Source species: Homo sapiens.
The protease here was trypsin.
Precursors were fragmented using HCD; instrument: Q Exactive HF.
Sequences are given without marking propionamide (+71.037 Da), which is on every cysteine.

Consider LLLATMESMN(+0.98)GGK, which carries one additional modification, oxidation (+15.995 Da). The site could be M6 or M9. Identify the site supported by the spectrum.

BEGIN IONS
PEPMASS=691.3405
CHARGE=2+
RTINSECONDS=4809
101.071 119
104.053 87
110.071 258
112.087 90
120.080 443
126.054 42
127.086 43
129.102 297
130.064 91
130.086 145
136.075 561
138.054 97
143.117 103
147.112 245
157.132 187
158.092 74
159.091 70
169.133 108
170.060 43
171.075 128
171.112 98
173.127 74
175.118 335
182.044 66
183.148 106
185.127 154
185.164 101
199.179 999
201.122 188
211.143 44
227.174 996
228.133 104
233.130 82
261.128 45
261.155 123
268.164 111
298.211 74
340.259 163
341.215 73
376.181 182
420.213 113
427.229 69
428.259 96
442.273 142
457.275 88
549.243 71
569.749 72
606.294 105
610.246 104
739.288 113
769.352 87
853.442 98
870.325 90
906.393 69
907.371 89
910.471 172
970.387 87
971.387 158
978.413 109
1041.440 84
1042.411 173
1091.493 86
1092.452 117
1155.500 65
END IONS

The assignment to M9 agrees with y6 at 610.246 and y7 at 739.288, while the assignment to M6 does not. So it is M9: LLLATMESM(+15.99)N(+0.98)GGK.

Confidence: very high, 98%
Peaks accounted for: 147.11 [y1 +K] | 261.16 [y3 +GG] | 376.18 [y4 +N(+0.98)] | 610.25 [y6 +SM(+15.99)] | 739.29 [y7 +E] | 870.33 [y8 +M] | 1042.41 [y10 +AT] | 1155.50 [y11 +L] | 227.17 [b2 +LL] | 340.26 [b3 +L] | 129.10 [y1-H2O] | 130.09 [y1-NH3] | 907.37 [y9-CH4SO] | 978.41 [y10-CH4SO] | 1091.49 [y11-CH4SO] | 199.18 [a2] | 298.21 [int LLA] | 104.05 [imm. M]